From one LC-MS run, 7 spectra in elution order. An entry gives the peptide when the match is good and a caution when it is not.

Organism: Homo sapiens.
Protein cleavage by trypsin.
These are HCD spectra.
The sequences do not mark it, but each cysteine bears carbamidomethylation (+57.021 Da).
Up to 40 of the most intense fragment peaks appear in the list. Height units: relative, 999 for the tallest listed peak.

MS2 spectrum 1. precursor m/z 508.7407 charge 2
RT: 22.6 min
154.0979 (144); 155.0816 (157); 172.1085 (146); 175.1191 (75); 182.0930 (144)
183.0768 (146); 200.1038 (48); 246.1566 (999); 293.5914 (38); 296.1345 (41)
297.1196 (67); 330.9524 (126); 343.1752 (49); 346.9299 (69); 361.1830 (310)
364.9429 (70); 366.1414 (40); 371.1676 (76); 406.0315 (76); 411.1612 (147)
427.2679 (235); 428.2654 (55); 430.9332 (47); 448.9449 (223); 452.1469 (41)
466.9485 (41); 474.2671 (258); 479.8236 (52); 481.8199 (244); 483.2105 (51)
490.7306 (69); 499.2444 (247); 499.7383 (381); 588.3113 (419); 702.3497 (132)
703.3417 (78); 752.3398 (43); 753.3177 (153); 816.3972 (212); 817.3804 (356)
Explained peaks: 172.1085 -> a2, 175.1191 -> y1, 182.0930 -> b2-H2O, 183.0768 -> b2-NH3, 200.1038 -> b2, 246.1566 -> y2, 296.1345 -> b3-H2O, 297.1196 -> b3-NH3, 343.1752 -> y3-H2O, 361.1830 -> y3, 411.1612 -> b4-H2O, 474.2671 -> y4, 499.7383 -> precursor-H2O²⁺, 588.3113 -> y5, 703.3417 -> y6, 753.3177 -> b7-H2O, 817.3804 -> y7
Top hit: QANN(deam)NIDAR, 90%; or QAN(deam)NNIDAR, 5%
Localization is not certain.
PTMs: deamidation on N4 | Explained intensity: 61% | Protein: Protocadherin alpha-C2 (PCDHAC2, Q9Y5I4) | Taxon: Homo sapiens

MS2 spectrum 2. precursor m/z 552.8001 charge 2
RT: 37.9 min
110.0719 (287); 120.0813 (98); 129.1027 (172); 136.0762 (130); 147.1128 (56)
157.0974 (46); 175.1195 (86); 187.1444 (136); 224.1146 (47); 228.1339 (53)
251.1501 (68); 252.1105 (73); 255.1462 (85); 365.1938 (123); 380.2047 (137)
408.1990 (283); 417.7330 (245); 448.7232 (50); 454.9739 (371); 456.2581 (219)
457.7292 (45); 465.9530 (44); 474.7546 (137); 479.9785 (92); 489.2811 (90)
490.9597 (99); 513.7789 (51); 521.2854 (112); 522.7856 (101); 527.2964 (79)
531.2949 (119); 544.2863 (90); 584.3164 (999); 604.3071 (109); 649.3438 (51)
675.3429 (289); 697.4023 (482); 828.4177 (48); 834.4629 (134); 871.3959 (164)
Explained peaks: 110.0719 -> imm H, 129.1027 -> a1, 157.0974 -> b1, 175.1195 -> y1, 224.1146 -> internal NH-CO, 251.1501 -> internal HL, 252.1105 -> internal NH, 255.1462 -> y2-NH3, 365.1938 -> internal NHL, 380.2047 -> a3, 408.1990 -> b3, 417.7330 -> y8²⁺, 456.2581 -> y4, 474.7546 -> y9²⁺, 521.2854 -> b4, 527.2964 -> y5, 544.2863 -> precursor-NH3²⁺, 584.3164 -> y6, 649.3438 -> b6, 697.4023 -> y7, 834.4629 -> y8
Top hit: (carb)-INHLGAPSPR, 99%
PTMs: carbamylation on the N-terminus | Explained intensity: 65% | Protein: Protocadherin alpha-C2 (PCDHAC2, Q9Y5I4) | Taxon: Homo sapiens

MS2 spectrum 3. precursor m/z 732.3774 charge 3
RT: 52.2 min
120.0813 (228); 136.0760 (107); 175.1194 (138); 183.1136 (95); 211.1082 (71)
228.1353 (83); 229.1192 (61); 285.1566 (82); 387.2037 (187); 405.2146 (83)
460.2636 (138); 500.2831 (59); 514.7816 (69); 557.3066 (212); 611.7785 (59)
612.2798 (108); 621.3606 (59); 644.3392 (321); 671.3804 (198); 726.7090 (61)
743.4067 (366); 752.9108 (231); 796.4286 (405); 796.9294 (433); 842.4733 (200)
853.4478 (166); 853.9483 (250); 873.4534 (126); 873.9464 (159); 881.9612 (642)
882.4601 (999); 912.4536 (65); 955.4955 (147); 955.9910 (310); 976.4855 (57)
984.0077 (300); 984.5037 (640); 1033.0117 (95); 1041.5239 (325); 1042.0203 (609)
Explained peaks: 120.0813 -> imm F, 136.0760 -> imm Y, 175.1194 -> y1, 211.1082 -> b2-NH3, 228.1353 -> b2, 229.1192 -> internal LD, 285.1566 -> b3, 460.2636 -> y3, 514.7816 -> y9²⁺, 671.3804 -> y12²⁺, 726.7090 -> precursor-NH3³⁺, 752.9108 -> y13²⁺, 796.4286 -> y14²⁺, 796.9294 -> y14²⁺ isotope, 853.9483 -> y15²⁺, 873.4534 -> y16-H2O²⁺, 873.9464 -> y16-NH3²⁺, 882.4601 -> y16²⁺, 912.4536 -> y8-NH3, 955.9910 -> y17²⁺, 984.5037 -> y18²⁺, 1033.0117 -> y19-NH3²⁺, 1041.5239 -> y19²⁺, 1042.0203 -> y19²⁺ isotope
Top hit: LNGFGN(deam)SYTLVVSGPLDRER, 80%; or LN(deam)GFGNSYTLVVSGPLDRER, 15%
Localization is not certain.
Protein: Protocadherin alpha-C2 (PCDHAC2, Q9Y5I4) | Taxon: Homo sapiens

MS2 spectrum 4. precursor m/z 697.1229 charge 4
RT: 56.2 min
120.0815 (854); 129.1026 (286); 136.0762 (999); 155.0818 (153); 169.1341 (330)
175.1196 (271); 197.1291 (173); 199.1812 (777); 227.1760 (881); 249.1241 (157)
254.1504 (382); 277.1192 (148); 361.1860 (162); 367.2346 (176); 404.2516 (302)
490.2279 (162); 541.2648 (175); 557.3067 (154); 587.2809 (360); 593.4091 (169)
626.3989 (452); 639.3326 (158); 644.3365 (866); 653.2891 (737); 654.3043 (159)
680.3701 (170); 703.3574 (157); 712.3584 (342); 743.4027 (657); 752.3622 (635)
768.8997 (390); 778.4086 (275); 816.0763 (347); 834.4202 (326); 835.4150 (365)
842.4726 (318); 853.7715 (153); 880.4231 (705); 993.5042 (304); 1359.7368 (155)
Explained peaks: 129.1026 -> y1-H2O, 136.0762 -> imm Y, 199.1812 -> a2, 227.1760 -> b2, 254.1504 -> internal PVG, 367.2346 -> internal LPVG, 404.2516 -> y4, 593.4091 -> b6, 703.3574 -> y12-H2O²⁺, 712.3584 -> y12²⁺, 743.4027 -> y7-NH3, 768.8997 -> y13²⁺, 834.4202 -> y14²⁺
Top hit: LILPVGPAGGNQMLEQYDKLQDGSIK at M+1, 60%

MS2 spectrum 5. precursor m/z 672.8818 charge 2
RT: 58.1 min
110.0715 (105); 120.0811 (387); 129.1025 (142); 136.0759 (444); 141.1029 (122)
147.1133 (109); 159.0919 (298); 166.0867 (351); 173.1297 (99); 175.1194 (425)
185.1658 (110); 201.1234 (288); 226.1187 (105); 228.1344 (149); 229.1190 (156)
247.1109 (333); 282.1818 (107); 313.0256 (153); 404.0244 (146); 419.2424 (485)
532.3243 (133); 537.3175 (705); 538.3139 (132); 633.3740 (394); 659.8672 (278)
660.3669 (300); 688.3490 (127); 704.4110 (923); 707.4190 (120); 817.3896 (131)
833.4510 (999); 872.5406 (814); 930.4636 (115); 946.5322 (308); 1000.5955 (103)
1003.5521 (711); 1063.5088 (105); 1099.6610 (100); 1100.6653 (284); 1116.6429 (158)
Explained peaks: 120.0811 -> imm F, 175.1194 -> y1, 201.1234 -> a2, 229.1190 -> b2, 419.2424 -> y3, 532.3243 -> y4, 633.3740 -> y5, 704.4110 -> y6, 833.4510 -> y7, 946.5322 -> y8, 1003.5521 -> y9, 1116.6429 -> y10
Top hit: (ac)-VSLGLEATLPFR, 99%
PTMs: acetylation on the N-terminus | Explained intensity: 47% | Protein: Protocadherin alpha-C2 (PCDHAC2, Q9Y5I4) | Taxon: Homo sapiens

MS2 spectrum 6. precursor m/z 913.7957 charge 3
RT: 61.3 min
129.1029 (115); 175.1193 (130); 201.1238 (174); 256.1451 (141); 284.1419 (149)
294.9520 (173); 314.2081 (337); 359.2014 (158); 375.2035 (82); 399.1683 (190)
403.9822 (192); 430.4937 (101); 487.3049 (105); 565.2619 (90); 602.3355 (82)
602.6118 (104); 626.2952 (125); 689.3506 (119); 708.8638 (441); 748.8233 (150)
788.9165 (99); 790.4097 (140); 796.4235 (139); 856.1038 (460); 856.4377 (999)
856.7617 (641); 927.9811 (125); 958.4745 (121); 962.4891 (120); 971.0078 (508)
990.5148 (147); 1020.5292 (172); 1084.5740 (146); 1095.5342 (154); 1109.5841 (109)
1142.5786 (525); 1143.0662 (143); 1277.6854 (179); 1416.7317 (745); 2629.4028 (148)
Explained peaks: 175.1193 -> y1, 359.2014 -> y3, 399.1683 -> internal PWD, 487.3049 -> y4, 602.3355 -> y5, 626.2952 -> internal PWDQV, 689.3506 -> y6, 790.4097 -> y7, 796.4235 -> y15²⁺, 856.1038 -> y23³⁺, 856.4377 -> y23³⁺ isotope, 962.4891 -> y18-NH3²⁺, 971.0078 -> y18²⁺, 990.5148 -> y9, 1020.5292 -> y19²⁺, 1084.5740 -> y20²⁺, 1277.6854 -> y12
Top hit: ATPWDQVSYVSQVSLSSLTSDKPSR at M+1, 90%
PTMs: none | Explained intensity: 44% | Protein: Copper-transporting ATPase 2 (ATP7B, P35670) | Taxon: Homo sapiens

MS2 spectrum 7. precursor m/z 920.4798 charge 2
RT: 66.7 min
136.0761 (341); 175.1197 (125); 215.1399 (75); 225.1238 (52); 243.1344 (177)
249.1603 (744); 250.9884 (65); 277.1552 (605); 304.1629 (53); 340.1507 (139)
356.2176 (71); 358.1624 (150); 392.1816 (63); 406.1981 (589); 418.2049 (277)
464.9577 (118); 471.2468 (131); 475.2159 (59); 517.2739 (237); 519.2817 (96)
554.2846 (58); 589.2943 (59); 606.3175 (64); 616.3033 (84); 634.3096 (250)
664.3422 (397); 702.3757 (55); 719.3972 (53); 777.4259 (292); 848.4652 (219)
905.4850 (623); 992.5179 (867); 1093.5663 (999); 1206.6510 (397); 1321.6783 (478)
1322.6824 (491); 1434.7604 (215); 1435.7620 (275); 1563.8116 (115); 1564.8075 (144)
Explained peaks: 136.0761 -> imm Y, 175.1197 -> y1, 215.1399 -> internal LT, 225.1238 -> internal LE-H2O, 243.1344 -> internal LE, 249.1603 -> a2, 277.1552 -> b2, 304.1629 -> y2, 340.1507 -> internal ELD-H2O, 356.2176 -> internal LEL, 358.1624 -> internal ELD, 406.1981 -> b3, 418.2049 -> y3, 471.2468 -> internal LELD, 517.2739 -> y4, 519.2817 -> b4, 606.3175 -> a5, 616.3033 -> b5-H2O, 634.3096 -> b5, 664.3422 -> y5, 777.4259 -> y6, 848.4652 -> y7, 905.4850 -> y8, 992.5179 -> y9, 1093.5663 -> y10, 1206.6510 -> y11, 1321.6783 -> y12, 1322.6824 -> y12 isotope, 1434.7604 -> y13, 1435.7620 -> y13 isotope, 1563.8116 -> y14, 1564.8075 -> y14 isotope
Top hit: YLELDLTSGALFVNER, 99%
PTMs: none | Explained intensity: 95% | Protein: Protocadherin alpha-C2 (PCDHAC2, Q9Y5I4) | Taxon: Homo sapiens